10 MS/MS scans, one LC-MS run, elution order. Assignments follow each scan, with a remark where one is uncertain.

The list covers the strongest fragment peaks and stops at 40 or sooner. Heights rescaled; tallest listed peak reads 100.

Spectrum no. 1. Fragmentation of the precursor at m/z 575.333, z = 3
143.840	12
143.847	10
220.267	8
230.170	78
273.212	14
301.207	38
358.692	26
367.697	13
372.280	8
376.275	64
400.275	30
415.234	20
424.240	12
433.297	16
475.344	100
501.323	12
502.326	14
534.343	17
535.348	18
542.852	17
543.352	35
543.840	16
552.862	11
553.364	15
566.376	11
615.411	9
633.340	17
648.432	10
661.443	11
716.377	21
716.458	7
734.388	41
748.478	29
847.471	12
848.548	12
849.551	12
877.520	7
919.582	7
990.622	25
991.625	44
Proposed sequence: (+229.16)-TSSQTLESSVVK(+229.16) [almost certain]
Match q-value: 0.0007 | Cleavage: one end was not made by the enzyme
Ions assigned: {"cleaved tag": 230.170, "y1": 376.275, "y2": 475.344, "b4": 633.340, "y4": 661.443, "b5-18": 716.377, "b5": 734.388, "y5": 748.478, "b6": 847.471, "y6": 877.520}

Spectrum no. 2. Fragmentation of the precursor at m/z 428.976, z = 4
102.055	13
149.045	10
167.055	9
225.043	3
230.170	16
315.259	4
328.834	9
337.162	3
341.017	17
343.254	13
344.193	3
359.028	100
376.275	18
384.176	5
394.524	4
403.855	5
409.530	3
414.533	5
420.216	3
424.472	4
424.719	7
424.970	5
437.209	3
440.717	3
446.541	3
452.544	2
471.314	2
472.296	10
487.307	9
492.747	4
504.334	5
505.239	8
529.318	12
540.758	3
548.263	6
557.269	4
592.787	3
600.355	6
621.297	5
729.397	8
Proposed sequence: (+229.16)-LEGAELEAEQK(+229.16) + a calcium ion in place of two protons (+37.947 Da) (site open) [highly likely]
Ions assigned: {"imm E": 102.055, "cleaved tag": 230.170, "a1": 315.259, "b1": 343.254, "y4-17(2+)": 344.193, "y1": 376.275, "precursor-18(4+)": 424.472, "precursor-17(4+)": 424.719, "precursor-17(4+)+i": 424.970, "b2": 472.296, "y2-17": 487.307, "y6(2+)": 492.747, "y2": 504.334, "b3": 529.318, "y7-18(2+)": 548.263, "y7(2+)": 557.269, "y8(2+)": 592.787, "b4": 600.355, "y9(2+)": 621.297, "b5": 729.397}

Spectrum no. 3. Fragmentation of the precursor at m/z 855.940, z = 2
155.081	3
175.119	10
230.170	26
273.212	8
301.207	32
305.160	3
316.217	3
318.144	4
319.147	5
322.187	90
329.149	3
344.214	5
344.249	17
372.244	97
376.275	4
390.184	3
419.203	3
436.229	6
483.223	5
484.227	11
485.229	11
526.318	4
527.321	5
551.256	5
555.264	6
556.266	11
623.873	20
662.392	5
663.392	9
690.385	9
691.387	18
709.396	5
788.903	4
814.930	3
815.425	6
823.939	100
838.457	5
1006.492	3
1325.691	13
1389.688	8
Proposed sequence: (+229.16)-NM(+15.99)LTGGIVEN(+0.98)NFR [about even]; or (+229.16)-NM(+15.99)LTGGIVENN(+0.98)FR [about even]
Too few site-determining ions to place the modification firmly.
Ions assigned for the first candidate: {"y1": 175.119, "cleaved tag": 230.170, "y2-17": 305.160, "a1": 316.217, "y2": 322.187, "b1": 344.214, "y6(2+)": 390.184, "y3-17": 419.203, "y3": 436.229, "y4": 551.256, "precursor-64(2+)": 823.939, "y9": 1006.492, "b11-64": 1325.691, "b11": 1389.688}

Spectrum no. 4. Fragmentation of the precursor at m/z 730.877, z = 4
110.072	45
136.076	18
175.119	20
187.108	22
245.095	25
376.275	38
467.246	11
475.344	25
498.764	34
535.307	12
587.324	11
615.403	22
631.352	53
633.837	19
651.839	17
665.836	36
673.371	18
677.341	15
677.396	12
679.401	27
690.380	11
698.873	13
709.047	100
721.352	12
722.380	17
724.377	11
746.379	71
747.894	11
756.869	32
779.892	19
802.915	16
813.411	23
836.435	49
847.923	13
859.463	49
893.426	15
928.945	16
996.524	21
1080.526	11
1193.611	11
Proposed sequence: (+229.16)-ATEAIQC(+57.02)AHTEAIC(+57.02)AVN(+0.98)GIGM(+15.99)VK(+229.16) with an M+1 precursor [more likely than not]
Ions assigned: {"imm H": 110.072, "y1": 376.275, "y2": 475.344, "y4-64": 615.403, "y4": 679.401, "b11(2+)": 721.352, "b12(2+)": 756.869, "b13(2+)": 813.411, "b14(2+)": 893.426, "b15(2+)": 928.945}

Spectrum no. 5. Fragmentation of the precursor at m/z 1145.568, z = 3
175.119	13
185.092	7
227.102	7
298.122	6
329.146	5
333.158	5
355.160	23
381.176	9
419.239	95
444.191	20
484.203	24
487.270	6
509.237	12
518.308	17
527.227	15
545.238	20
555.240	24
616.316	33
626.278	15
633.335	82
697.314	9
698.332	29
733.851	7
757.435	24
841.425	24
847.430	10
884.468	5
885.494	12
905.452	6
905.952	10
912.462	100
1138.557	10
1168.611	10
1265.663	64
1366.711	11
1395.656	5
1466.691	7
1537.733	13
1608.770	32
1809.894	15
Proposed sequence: (+229.16)-QEEPQAPEQEAAAPSM(+15.99)QTPPGEQPAAVPFR with an M+1 precursor [highly likely]
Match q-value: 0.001
Ions assigned: {"y1": 175.119, "int PS": 185.092, "int EP": 227.102, "int QEA": 329.146, "int EPQ": 355.160, "int PPGE": 381.176, "y3": 419.239, "int EEPQ": 484.203, "b2": 487.270, "int PPGEQ": 509.237, "y4": 518.308, "int PEQEA": 555.240, "b3": 616.316, "int PEQEAA": 626.278, "y12(2+)": 633.335, "y7": 757.435, "b5": 841.425, "a6": 884.468, "y8": 885.494, "b6": 912.462, "b8": 1138.557, "y11": 1168.611, "y12": 1265.663, "y13": 1366.711, "b10": 1395.656, "b11": 1466.691, "b12": 1537.733, "b13": 1608.770}

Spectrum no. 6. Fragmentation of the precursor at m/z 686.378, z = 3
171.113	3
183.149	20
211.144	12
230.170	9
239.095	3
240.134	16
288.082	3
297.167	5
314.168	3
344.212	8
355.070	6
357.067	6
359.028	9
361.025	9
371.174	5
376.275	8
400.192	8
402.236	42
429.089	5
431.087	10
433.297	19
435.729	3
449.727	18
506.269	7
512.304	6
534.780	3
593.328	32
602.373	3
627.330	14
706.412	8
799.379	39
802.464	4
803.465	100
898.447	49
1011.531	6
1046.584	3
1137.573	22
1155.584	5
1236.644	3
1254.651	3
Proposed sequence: (+229.16)-NPAN(+0.98)GDVIGSVPLC(+57.02)GK(+229.16) [almost certain]
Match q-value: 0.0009
Ions assigned: {"int IG": 171.113, "int PL-28": 183.149, "int PL": 211.144, "cleaved tag": 230.170, "int N(+0.98)GD": 288.082, "y3(2+)": 297.167, "b1": 344.212, "int PLC(+57.02)": 371.174, "y1": 376.275, "y5(2+)": 402.236, "y2": 433.297, "b3": 512.304, "y3": 593.328, "b4": 627.330, "y4": 706.412, "b6": 799.379, "y5": 803.465, "b7": 898.447, "b8": 1011.531, "y8": 1046.584, "b10-18": 1137.573, "b10": 1155.584, "b11-18": 1236.644, "b11": 1254.651}

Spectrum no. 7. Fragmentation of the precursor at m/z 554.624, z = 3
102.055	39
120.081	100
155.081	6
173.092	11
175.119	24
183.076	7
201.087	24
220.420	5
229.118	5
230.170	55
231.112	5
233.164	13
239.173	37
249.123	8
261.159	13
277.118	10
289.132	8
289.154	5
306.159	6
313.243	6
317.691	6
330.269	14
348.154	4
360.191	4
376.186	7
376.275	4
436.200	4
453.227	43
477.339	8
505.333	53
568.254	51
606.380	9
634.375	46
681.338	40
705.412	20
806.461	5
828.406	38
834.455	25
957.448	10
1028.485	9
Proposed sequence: K(+229.16)FEAEFLDFMR [almost certain]
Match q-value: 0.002
Ions assigned: {"imm E": 102.055, "imm F": 120.081, "int EA-28": 173.092, "y1": 175.119, "int EA-18": 183.076, "int EA": 201.087, "int LD": 229.118, "cleaved tag": 230.170, "int FL-28": 233.164, "int FE-28": 249.123, "int FL": 261.159, "int FE": 277.118, "y2-17": 289.132, "y2": 306.159, "b3(2+)": 317.691, "a1": 330.269, "int FEA": 348.154, "int FLD": 376.186, "y3-17": 436.200, "y3": 453.227, "a2": 477.339, "b2": 505.333, "y4": 568.254, "a3": 606.380, "b3": 634.375, "y5": 681.338, "b4": 705.412, "a5": 806.461, "y6": 828.406, "b5": 834.455, "y7": 957.448, "y8": 1028.485}

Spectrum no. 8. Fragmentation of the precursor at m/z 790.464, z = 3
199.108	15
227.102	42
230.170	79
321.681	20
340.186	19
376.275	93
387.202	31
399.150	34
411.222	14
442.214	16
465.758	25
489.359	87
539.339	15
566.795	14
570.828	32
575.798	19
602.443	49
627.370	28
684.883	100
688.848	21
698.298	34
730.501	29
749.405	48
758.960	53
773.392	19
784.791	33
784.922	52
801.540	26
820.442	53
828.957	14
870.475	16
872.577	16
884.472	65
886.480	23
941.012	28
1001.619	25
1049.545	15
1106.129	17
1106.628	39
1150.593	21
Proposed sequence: (+229.16)-D(-18.01)DMK(+229.16)PILDEAAQIIK(+229.16) [about even]; or (+229.16)-DD(-18.01)MK(+229.16)PILDEAAQIIK(+229.16) [about even]
Too few site-determining ions to place the modification firmly.
Ions assigned for the first candidate: {"cleaved tag": 230.170, "y1": 376.275, "b2": 442.214, "b4(2+)": 465.758, "y2": 489.359, "b6(2+)": 570.828, "y3": 602.443, "b7(2+)": 627.370, "b8(2+)": 684.883, "y4": 730.501, "b9(2+)": 749.405, "precursor-17(3+)": 784.791, "b10(2+)": 784.922, "y5": 801.540, "b11(2+)": 820.442, "y6": 872.577, "b12(2+)": 884.472, "b13(2+)": 941.012, "y7": 1001.619}

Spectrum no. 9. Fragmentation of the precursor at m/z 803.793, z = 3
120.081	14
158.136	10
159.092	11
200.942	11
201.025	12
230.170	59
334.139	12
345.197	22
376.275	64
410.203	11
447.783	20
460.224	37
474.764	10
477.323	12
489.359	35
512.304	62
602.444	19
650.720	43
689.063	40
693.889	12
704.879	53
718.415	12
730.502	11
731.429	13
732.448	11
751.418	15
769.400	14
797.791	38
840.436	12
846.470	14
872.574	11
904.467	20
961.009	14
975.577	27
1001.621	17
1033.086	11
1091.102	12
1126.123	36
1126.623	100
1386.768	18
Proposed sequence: (+229.16)-DDMK(+229.16)PILDEAAQIIK(+229.16) + a sodium ion in place of a proton (+21.982 Da) (site open) [highly likely]
Ions assigned: {"cleaved tag": 230.170, "b1": 345.197, "y1": 376.275, "b2": 460.224, "b4(2+)": 474.764, "y2": 489.359, "y7(2+)": 512.304, "y3": 602.444, "y13(3+)": 650.720, "y14(3+)": 689.063, "b8(2+)": 693.889, "y4": 730.502, "y11(2+)": 731.429, "b9(2+)": 769.400, "precursor-18(3+)": 797.791, "b11(2+)": 840.436, "y6": 872.574, "b12(2+)": 904.467, "b13(2+)": 961.009, "y13(2+)": 975.577, "y14(2+)": 1033.086, "b8": 1386.768}

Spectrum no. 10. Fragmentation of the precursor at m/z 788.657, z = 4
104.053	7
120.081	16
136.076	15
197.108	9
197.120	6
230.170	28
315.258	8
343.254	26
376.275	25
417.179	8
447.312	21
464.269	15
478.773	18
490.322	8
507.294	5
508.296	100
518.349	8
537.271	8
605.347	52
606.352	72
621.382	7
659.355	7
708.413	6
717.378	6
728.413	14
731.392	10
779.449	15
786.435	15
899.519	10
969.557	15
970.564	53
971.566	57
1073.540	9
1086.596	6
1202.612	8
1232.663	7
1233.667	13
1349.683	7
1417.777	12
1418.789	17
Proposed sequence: (+229.16)-DALQAM(+15.99)SDEVGFNYPVYLAESSAAK(+229.16) with an M+1 precursor [about even]; or (+229.16)-VDLC(+57.02)VFYPAWWISEERADAHTK(+229.16) [less likely]
More than one peptide fits the precursor and some of the fragments.
Ions assigned for the first candidate: {"imm M": 104.053, "imm F": 120.081, "imm Y": 136.076, "cleaved tag": 230.170, "y1": 376.275, "y2": 447.312, "y3": 518.349, "b5": 728.413}

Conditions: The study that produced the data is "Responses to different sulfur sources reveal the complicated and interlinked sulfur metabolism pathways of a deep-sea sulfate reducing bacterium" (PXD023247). The biological source of the sample is Oceanidesulfovibrio marinus. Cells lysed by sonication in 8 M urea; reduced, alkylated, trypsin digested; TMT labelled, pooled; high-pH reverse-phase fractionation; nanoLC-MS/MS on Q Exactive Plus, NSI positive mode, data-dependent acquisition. Experimental condition: run type: fraction series; strain: CS1; material: cells. Enzyme used for proteolysis: trypsin. Instrument used: Q Exactive Plus. Fragmentation used: HCD.